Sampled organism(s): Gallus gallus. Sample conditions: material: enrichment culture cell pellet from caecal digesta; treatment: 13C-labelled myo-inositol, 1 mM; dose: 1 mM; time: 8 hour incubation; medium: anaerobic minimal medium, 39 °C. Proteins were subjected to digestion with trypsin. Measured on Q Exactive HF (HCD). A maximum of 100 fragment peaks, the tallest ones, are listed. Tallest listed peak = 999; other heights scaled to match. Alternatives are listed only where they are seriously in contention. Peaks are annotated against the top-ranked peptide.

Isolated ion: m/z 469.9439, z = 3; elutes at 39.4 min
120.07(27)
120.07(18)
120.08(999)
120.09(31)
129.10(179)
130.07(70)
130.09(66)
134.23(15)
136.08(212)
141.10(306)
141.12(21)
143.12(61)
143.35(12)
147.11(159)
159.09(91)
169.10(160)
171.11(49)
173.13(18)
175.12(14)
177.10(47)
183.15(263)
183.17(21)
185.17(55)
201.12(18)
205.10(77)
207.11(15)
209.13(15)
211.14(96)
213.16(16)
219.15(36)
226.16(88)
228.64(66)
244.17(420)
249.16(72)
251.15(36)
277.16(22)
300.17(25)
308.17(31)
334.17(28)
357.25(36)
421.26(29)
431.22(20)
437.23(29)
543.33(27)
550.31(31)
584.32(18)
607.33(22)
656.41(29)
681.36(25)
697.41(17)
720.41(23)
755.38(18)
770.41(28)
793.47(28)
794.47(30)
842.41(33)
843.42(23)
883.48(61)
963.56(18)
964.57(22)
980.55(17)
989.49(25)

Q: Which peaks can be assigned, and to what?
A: 129.10 [y1-18], 130.09 [y1-17], 136.08 [Y immonium], 141.10 [a2], 147.11 [y1], 159.09 [W immonium], 169.10 [b2], 226.16 [y2-18], 244.17 [y2], 308.17 [int GLH], 334.17 [int LYG], 357.25 [y3], 421.26 [int GLHL], 437.23 [int HLW], 543.33 [y4], 550.31 [int LHLW], 656.41 [y5], 793.47 [y6], 963.56 [y8]

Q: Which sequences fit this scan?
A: APLYGLHLWLPK [secure]

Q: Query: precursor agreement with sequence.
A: Computed m/z 469.9431, giving +1.7 ppm error.